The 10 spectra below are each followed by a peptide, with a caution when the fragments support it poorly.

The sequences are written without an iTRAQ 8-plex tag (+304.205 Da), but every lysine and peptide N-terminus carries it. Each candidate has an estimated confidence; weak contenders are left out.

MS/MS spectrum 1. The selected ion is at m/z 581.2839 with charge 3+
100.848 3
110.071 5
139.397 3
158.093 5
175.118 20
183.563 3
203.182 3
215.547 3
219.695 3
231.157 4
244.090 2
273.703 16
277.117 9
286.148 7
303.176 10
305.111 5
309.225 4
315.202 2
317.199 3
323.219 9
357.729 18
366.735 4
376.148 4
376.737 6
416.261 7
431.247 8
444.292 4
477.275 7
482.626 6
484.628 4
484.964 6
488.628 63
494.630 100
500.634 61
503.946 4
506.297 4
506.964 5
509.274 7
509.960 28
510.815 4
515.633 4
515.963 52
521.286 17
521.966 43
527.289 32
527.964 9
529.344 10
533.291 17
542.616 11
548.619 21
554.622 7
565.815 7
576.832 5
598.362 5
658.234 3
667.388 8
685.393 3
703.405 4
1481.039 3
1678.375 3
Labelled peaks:
175.118 → y1 +R
303.176 → y3 +GA
416.261 → y4 +L
529.344 → y5 +L
231.157 → b1²⁺ +R
323.219 → b3²⁺ +IA
158.093 → y1-NH3
286.148 → y3-NH3
598.362 → y6-H3PO4
685.393 → y7-H3PO4
357.729 → b4-H3PO4²⁺
431.247 → b5-H3PO4²⁺
548.619 → prec-H3PO4³⁺
Assignment: RIAS[Phospho]M[Oxidation]SS[Phospho]LLGAR (good, 85%) / RIAS[Phospho]M[Oxidation]S[Phospho]SLLGAR (speculative, 15%)
These differ only in where the modification sits.

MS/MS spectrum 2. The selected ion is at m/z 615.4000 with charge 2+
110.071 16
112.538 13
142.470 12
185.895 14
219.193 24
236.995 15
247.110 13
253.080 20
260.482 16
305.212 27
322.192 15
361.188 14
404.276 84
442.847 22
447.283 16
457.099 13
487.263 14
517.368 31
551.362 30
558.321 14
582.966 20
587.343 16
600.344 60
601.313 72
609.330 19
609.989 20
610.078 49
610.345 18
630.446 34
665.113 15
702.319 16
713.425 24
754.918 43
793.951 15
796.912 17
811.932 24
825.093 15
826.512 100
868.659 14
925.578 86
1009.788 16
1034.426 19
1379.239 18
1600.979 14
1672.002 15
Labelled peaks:
600.344 → y5
713.425 → y6 +L
826.512 → y7 +L
404.276 → b1 +V
517.368 → b2 +L
630.446 → b3 +L
305.212 → tag ion
Assignment: VLLPISRQ (good, 90%)

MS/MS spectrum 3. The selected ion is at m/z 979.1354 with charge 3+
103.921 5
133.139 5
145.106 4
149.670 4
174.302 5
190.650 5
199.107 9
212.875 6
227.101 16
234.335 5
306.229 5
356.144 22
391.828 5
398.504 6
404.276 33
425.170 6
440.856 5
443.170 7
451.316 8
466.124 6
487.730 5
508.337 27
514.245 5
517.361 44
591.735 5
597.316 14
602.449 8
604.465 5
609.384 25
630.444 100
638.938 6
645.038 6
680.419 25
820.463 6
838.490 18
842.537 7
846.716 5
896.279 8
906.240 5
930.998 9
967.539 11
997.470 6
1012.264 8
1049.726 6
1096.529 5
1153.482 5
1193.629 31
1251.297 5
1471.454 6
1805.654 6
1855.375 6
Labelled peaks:
451.316 → y1 +K
508.337 → y2 +G
609.384 → y3 +T
680.419 → y4 +A
838.490 → y6 +SA
967.539 → y7 +E
1193.629 → y9 +PE
597.316 → y9²⁺
1153.482 → y19²⁺
404.276 → b1 +V
517.361 → b2 +L
630.444 → b3 +I
842.537 → b5 +PD
602.449 → a3
199.107 → internal TP
227.101 → internal PE
356.144 → internal PEE
Assignment: VLIPDS[Phospho]SDDEADTPEESAATGK (tentative, 45%) / VLIPDSS[Phospho]DDEADTPEESAATGK (speculative, 35%) / VLIPDSSDDEADT[Phospho]PEESAATGK (speculative, 20%)
These differ only in where the modification sits.

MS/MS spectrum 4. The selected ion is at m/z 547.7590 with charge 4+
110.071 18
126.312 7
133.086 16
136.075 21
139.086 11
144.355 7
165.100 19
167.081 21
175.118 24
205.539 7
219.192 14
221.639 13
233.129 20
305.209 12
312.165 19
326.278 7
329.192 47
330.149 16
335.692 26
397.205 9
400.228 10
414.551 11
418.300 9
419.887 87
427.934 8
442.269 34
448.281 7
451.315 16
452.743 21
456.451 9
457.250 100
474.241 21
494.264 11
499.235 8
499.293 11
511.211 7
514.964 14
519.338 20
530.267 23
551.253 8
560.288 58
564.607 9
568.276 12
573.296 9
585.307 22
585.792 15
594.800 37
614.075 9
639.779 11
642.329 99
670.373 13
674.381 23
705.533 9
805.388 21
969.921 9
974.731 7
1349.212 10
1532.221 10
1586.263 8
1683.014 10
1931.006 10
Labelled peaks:
175.118 → y1 +R
329.192 → y3 +PG
165.100 → y3²⁺
400.228 → y4 +A
457.250 → y5 +G
585.307 → y6 +Q
642.329 → y7 +G
805.388 → y8 +Y
442.269 → b1 +H
221.639 → b1²⁺
670.373 → b3 +ID
335.692 → b3²⁺
452.743 → b5²⁺ +FS
560.288 → b7²⁺ +TN
312.165 → y3-NH3
568.276 → y6-NH3
494.264 → b6-H2O²⁺
594.800 → b8-H3PO4²⁺
110.071 → immonium H
136.075 → immonium Y
305.209 → tag ion
Assignment: HIDFSTNS[Phospho]PYGQGAPGR (good, 85%) / HIDFST[Phospho]NSPYGQGAPGR (speculative, 10%)
These differ only in where the modification sits.

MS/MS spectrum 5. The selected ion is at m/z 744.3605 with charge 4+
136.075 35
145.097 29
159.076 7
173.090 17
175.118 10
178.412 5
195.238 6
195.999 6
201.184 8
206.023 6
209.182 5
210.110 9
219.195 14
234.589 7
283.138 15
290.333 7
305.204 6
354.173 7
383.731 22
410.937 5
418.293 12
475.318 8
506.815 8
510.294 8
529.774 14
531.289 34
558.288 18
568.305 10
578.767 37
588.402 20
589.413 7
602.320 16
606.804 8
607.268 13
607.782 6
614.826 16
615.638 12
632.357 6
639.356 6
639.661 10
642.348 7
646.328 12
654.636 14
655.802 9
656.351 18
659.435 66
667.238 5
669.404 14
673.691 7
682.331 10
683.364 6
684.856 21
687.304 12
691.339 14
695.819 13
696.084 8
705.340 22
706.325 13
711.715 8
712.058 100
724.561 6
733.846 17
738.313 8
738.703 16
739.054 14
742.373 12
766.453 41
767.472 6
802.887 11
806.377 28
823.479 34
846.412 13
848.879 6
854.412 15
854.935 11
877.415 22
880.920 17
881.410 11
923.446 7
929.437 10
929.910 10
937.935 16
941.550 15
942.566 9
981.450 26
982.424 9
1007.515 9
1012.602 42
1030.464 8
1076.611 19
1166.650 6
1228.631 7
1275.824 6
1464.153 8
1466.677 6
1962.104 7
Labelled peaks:
175.118 → y1 +R
531.289 → y5
602.320 → y6 +A
806.377 → y8 +GM[Oxidation]
877.415 → y9 +A
418.293 → b1 +L
475.318 → b2 +G
588.402 → b3 +L
659.435 → b4 +A
1012.602 → b8
1466.677 → y16-CH4SO
848.879 → y18-H3PO4²⁺
283.138 → internal PGQ
354.173 → internal APGQ
136.075 → immonium Y
Assignment: LGLAPGQAPAS[Phospho]PSGASTSYAGM[Oxidation]APTSAR (tentative, 40%) / LGLAPGQAPASPSGAS[Phospho]TSYAGM[Oxidation]APTSAR (speculative, 10%) / LGLAPGQAPASPSGASTS[Phospho]YAGM[Oxidation]APTSAR (speculative, 10%) / LGLAPGQAPASPS[Phospho]GASTSYAGM[Oxidation]APTSAR (speculative, 10%)
These differ only in where the modification sits.

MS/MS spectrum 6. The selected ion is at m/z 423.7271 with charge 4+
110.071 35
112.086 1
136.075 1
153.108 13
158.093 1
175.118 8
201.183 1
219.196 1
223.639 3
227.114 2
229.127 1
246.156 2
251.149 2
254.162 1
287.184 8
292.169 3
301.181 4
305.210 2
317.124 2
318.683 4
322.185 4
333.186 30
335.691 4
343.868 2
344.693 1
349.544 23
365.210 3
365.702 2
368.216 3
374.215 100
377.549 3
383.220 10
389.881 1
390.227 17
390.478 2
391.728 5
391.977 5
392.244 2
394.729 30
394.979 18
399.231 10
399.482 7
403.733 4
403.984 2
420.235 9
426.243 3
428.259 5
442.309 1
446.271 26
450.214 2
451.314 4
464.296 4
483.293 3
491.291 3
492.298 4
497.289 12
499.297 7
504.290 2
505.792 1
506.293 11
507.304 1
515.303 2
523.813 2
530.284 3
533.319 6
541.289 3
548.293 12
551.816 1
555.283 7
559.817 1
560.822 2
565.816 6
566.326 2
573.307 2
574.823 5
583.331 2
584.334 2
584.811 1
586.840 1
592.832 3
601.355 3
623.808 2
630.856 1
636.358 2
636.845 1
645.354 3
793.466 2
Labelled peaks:
175.118 → y1 +R
246.156 → y2 +A
333.186 → y3 +S
446.271 → y4 +L
223.639 → y4²⁺
583.331 → y5 +H
292.169 → y5²⁺
793.466 → y7 +PL
523.813 → y9²⁺ +PR
349.544 → y9³⁺
392.244 → b1 +S
450.214 → b5²⁺
555.283 → b7²⁺ +PL
623.808 → b8²⁺ +H
158.093 → y1-NH3
229.127 → y2-NH3
428.259 → y4-H2O
515.303 → y9-NH3²⁺
548.293 → b3-H3PO4
645.354 → b4-H3PO4
506.293 → b7-H3PO4²⁺
574.823 → b8-H3PO4²⁺
399.231 → prec-H3PO4⁴⁺
464.296 → internal PRPL
601.355 → internal PRPLH
110.071 → immonium H
112.086 → immonium R-NH3
305.210 → tag ion
399.482 → prec-H3PO4⁴⁺+i
Assignment: SSS[Phospho]PRPLHLSAR (fair, 75%) / SS[Phospho]SPRPLHLSAR (speculative, 20%)
These differ only in where the modification sits.

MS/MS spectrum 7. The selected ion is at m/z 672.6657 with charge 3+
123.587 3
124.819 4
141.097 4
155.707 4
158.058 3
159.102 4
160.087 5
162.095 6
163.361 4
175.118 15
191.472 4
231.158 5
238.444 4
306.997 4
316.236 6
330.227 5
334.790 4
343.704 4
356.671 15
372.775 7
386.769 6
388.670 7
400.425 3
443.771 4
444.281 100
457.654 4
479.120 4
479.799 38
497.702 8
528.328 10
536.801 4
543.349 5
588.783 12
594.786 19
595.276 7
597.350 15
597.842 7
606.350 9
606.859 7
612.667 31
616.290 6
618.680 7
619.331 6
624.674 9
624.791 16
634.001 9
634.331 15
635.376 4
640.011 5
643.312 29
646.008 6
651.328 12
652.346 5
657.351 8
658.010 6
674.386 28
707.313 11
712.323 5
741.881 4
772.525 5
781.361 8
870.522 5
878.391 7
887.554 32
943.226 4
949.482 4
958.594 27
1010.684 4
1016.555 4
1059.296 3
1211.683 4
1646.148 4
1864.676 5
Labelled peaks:
175.118 → y1 +R
707.313 → y6
231.158 → b1²⁺ +R
330.227 → b3²⁺ +VV
772.525 → b4 +I
386.769 → b4²⁺
887.554 → b5 +D
444.281 → b5²⁺
958.594 → b6 +A
479.799 → b6²⁺
528.328 → b7²⁺ +P
643.312 → y6-CH4SO
388.670 → y7-H3PO4²⁺
543.349 → b2-NH3
870.522 → b5-NH3
1211.683 → b9-H3PO4
606.350 → b9-H3PO4²⁺
640.011 → prec-H3PO4³⁺
651.328 → prec-CH4SO³⁺
Assignment: RVVIDAPSS[Phospho]PSNSM[Oxidation]R (good, 95%)

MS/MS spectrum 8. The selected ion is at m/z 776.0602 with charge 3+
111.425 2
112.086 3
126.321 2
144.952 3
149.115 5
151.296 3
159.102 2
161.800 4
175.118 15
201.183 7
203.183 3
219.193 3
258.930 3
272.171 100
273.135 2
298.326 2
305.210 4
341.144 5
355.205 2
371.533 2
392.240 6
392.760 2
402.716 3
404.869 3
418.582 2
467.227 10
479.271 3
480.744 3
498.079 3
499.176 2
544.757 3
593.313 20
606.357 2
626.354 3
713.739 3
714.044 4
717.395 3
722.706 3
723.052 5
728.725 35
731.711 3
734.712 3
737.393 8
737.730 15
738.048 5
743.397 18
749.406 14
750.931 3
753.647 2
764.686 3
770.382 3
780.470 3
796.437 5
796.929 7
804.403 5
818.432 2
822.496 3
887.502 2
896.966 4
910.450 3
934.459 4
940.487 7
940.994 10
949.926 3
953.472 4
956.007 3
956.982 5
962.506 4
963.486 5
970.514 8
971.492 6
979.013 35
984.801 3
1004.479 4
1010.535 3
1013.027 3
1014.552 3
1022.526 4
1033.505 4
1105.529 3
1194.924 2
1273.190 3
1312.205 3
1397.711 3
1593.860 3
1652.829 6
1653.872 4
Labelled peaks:
175.118 → y1 +R
272.171 → y2 +P
392.240 → b1 +S
479.271 → b2 +S
593.313 → b3 +N
804.403 → b5 +PN
1004.479 → b7 +EA
1105.529 → b8 +T
355.205 → y3-H3PO4
822.496 → y7-H3PO4
818.432 → y15-H3PO4²⁺
979.013 → b16-H3PO4²⁺
743.397 → prec-H3PO4³⁺
770.382 → prec-NH3³⁺
341.144 → internal PNE
112.086 → immonium R-NH3
305.210 → tag ion
Assignment: SSNPNEATLSTPLRTT[Phospho]PR (good, 95%)

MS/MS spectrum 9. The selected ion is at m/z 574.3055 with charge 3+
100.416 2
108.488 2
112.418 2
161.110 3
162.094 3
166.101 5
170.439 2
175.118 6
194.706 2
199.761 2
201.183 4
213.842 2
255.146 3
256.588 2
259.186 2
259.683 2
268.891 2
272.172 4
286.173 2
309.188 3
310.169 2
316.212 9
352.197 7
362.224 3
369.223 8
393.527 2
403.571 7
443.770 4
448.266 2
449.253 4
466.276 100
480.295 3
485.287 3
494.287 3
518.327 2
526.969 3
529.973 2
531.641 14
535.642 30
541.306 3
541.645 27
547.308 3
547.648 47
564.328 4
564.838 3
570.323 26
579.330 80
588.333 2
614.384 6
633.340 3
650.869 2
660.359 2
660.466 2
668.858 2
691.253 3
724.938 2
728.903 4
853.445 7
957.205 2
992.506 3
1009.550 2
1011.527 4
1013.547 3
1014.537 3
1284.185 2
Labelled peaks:
175.118 → y1 +R
272.172 → y2 +P
369.223 → y3 +P
466.276 → y4 +P
316.212 → b3²⁺ +GLR
443.770 → b6²⁺ +PAS
255.146 → y2-NH3
352.197 → y3-NH3
448.266 → y4-H2O
449.253 → y4-NH3
992.506 → y10-H3PO4
614.384 → b3-NH3
485.287 → b7-H2O²⁺
579.330 → b9-H3PO4²⁺
541.645 → prec-H3PO4³⁺
Assignment: GLRPASTST[Phospho]PPPR (fair, 75%) / GLRPASTS[Phospho]TPPPR (speculative, 10%) / GLRPAST[Phospho]STPPPR (speculative, 10%)
These differ only in where the modification sits.

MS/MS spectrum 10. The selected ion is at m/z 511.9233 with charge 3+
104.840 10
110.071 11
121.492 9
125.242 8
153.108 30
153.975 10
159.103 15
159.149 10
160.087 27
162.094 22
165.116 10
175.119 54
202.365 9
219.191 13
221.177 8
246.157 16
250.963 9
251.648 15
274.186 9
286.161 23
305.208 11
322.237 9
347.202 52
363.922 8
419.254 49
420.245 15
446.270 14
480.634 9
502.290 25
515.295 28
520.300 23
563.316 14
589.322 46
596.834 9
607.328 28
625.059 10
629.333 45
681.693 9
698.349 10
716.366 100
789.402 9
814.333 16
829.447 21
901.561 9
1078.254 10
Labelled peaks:
175.119 → y1 +R
246.157 → y2 +A
347.202 → y3 +T
446.270 → y4 +V
814.333 → y7 +SNS[Phospho]
419.254 → b1 +N
520.300 → b2 +T
607.328 → b3 +S
515.295 → y5-H3PO4
629.333 → y6-H3PO4
716.366 → y7-H3PO4
829.447 → y8-H3PO4
502.290 → b2-H2O
589.322 → b3-H2O
Assignment: NTSLSNS[Phospho]VTAR (firm, 99%)

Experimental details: Sample origin: Phaeodactylum tricornutum. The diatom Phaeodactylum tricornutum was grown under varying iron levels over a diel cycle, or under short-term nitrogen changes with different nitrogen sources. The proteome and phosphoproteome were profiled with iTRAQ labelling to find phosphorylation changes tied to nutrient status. Protease for the digest: trypsin. Instrument used: LTQ Orbitrap Velos.